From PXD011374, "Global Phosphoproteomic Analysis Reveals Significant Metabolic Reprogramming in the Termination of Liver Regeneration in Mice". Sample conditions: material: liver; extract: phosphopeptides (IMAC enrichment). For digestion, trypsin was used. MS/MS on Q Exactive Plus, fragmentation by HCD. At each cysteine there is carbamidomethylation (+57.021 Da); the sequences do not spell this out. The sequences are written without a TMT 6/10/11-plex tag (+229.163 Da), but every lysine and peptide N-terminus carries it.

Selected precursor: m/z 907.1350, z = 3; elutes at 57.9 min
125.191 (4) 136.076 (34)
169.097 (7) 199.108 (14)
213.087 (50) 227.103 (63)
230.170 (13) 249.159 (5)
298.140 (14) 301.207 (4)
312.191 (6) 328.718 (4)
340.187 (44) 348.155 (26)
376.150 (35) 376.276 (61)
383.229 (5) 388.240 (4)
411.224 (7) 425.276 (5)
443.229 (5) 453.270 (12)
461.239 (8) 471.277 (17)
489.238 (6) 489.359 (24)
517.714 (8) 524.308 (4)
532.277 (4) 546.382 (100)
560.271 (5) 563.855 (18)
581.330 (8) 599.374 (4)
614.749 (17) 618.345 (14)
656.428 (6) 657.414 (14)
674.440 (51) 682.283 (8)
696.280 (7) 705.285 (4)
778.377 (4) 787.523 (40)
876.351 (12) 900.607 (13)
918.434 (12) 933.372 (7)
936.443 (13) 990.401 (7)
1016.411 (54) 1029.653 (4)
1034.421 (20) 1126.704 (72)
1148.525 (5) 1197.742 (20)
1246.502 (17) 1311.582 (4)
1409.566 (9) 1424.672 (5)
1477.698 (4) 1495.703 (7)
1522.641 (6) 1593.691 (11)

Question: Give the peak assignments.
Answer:
* 376.276 = y(1)
* 489.359 = y(2)
* 546.382 = y(3)
* 674.440 = y(4)
* 787.523 = y(5)
* 900.607 = y(6)
* 1029.653 = y(7)
* 1126.704 = y(8)
* 563.855 = y(8)^2
* 1197.742 = y(9)
* 599.374 = y(9)^2
* 301.207 = b(1)
* 388.240 = b(2)
* 876.351 = b(5)
* 933.372 = b(6)
* 1034.421 = b(7)
* 1246.502 = b(9)
* 1409.566 = b(10)
* 1522.641 = b(11)
* 1593.691 = b(12)
* 656.428 = y(4)-H2O
* 657.414 = y(4)-NH3
* 471.277 = b(3)-H3PO4
* 618.345 = b(4)-H3PO4
* 778.377 = b(5)-H3PO4
* 936.443 = b(7)-H3PO4
* 1016.411 = b(7)-H2O
* 1148.525 = b(9)-H3PO4
* 1311.582 = b(10)-H3PO4
* 1424.672 = b(11)-H3PO4
* 1495.703 = b(12)-H3PO4
* 169.097 = internal-AP
* 199.108 = internal-TP
* 213.087 = internal-PD
* 227.103 = internal-PE
* 298.140 = internal-APE
* 340.187 = internal-PEI
* 376.150 = internal-PDY
* 411.224 = internal-IAPE
* 453.270 = internal-PEIL
* 489.238 = internal-PDYI
* 560.271 = internal-PDYIA
* 581.330 = internal-PEILQ
* 136.076 = imm(Y)
* 230.170 = intact tag

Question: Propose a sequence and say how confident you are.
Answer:
* AST(+79.97)FCGTPDYIAPEILQGLK, probability 0.95

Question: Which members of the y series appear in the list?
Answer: y1, y2, y3, y4, y5, y6, y7, y8 and y9.